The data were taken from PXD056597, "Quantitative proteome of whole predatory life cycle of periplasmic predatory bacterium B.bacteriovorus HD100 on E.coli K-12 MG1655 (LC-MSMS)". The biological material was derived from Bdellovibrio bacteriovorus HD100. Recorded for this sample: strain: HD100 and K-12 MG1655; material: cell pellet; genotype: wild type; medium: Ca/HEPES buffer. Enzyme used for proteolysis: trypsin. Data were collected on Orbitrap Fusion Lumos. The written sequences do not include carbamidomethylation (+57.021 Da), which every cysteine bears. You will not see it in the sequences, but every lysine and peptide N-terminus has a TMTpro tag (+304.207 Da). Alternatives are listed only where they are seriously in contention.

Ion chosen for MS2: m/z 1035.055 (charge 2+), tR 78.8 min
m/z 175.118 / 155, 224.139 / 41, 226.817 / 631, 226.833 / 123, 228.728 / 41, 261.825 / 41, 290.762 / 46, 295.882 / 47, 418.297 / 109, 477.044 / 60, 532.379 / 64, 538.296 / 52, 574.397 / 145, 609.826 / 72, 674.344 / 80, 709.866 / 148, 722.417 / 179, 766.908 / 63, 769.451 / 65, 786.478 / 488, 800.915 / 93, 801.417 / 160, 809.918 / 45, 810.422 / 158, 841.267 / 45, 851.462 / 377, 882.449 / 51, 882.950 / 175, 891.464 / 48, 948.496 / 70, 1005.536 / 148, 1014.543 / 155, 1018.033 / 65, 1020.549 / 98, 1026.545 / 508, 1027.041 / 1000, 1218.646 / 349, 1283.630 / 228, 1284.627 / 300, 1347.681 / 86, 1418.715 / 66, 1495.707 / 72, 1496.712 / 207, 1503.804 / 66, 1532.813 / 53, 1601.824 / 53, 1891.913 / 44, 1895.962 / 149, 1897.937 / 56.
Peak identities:
y1: 175.12
y4: 538.30
y6: 722.42
y7: 851.46
y11: 1283.63
y13: 1495.71
b1: 418.30
b2: 574.40
b4: 786.48
b8: 1218.65
b8(2+): 609.83
b9: 1347.68
b9(2+): 674.34
b10: 1418.72
b10(2+): 709.87
b12(2+): 809.92
b13(2+): 891.46
b4-NH3: 769.45
b12-NH3: 1601.82
b12-H2O(2+): 800.92
b12-NH3(2+): 801.42
b13-H2O(2+): 882.45
b13-NH3(2+): 882.95
p-NH3(2+): 1026.55
p-NH3(2+) iso1: 1027.04
y11 iso1: 1284.63
First choice: LRPDMSVDEAISYIR (99%)
Modifications: only the fixed ones; Molecular formula: C84[13C]7H150N22[15N]2O28S; Calculated monoisotopic mass: 2068.0948 Da; Share of listed intensity explained: 67%; Cleavages seen: 10 of 14